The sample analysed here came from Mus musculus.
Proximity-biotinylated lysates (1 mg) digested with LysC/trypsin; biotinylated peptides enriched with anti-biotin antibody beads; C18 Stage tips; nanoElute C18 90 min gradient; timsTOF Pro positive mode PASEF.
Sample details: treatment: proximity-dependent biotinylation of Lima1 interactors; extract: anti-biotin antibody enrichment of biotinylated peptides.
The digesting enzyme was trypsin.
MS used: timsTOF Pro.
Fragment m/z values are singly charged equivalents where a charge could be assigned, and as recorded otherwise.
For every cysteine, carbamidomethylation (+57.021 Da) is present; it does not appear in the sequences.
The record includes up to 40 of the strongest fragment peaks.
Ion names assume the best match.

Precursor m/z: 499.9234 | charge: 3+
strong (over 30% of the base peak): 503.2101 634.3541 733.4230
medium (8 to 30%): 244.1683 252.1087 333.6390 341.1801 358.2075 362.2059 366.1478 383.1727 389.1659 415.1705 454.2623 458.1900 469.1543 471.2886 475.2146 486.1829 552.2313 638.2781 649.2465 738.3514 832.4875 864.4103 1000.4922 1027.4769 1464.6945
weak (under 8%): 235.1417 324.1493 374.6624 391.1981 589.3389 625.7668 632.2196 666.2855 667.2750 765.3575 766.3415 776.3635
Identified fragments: 244.1683: y2+, 358.2075: y3+, 471.2886: y4+, 634.3541: y5+, 733.4230: y6+, 832.4875: y7+, 252.1087: b2+, 366.1478: b4+, 503.2101: b5+, 666.2855: b6+, 333.6390: b6++, 765.3575: b7+, 383.1727: b7++, 864.4103: b8+, 1027.4769: b9+, 341.1801: y3-NH3+, 454.2623: y4-NH3+, 486.1829: b5-NH3+, 649.2465: b6-NH3+, 374.6624: b7-NH3++, 475.2146: a5+, 638.2781: a6+, 362.2059: internal-YVV, 389.1659: internal-HGGH, 391.1981: internal-YLN, 415.1705: internal-GGHY
Rank 1: NHGGHYVVYLNPK
Estimated confidence: 0.99
Molecular formula: C69H100N20O18
Bonds covered: 9 of 12
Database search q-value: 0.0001
Protein: Ubiquitin carboxyl-terminal hydrolase 7 (Usp7, Q6A4J8)
Position in protein: 461-473
Organism: Mus musculus
Precursor neutral mass: 1496.748 Da
Peptide ends: one end was not made by the enzyme
Order taken from the database: N1-H2, P12-K13